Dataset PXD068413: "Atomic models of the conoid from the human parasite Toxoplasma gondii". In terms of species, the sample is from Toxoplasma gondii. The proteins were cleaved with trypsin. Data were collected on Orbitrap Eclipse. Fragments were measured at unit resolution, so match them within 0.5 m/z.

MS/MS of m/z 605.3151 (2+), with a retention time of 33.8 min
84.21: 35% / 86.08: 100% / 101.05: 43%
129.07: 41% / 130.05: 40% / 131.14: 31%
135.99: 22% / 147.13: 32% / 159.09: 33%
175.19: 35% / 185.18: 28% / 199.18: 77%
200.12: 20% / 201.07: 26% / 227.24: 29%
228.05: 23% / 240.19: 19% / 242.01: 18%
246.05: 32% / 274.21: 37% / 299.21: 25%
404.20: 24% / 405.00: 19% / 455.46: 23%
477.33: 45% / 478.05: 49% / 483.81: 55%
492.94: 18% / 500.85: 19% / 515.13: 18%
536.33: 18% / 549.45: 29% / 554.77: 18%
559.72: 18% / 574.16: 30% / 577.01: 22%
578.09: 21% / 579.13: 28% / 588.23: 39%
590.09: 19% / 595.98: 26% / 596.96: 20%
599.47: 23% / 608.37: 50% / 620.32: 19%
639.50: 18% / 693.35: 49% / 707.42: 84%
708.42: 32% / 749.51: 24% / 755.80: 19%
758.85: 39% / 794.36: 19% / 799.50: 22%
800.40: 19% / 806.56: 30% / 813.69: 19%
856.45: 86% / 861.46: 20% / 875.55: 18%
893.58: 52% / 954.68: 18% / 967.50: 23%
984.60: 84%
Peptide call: SASASVVTFGQR
Conf.: 0.99
Other possibilities: none
Calculated monoisotopic mass: 1208.6149 Da; Error: +0.6 ppm; Share of listed intensity explained: 20%; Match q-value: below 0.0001; Source protein: HECT-domain (Ubiquitin-transferase) domain-containing protein (TGME49_280660, S8GMU2); Order not fixed by the main ion series: S1-A2, T8-Q11
Labelled peaks:
m/z 159.09: b(2)
m/z 175.19: y(1)
m/z 246.05: b(3)
m/z 299.21: b(4)-H2O
m/z 404.20: b(5)
m/z 608.37: y(5)
m/z 707.42: y(6)
m/z 708.42: y(6) 13C
m/z 806.56: y(7)
m/z 875.55: y(8)-H2O
m/z 893.58: y(8)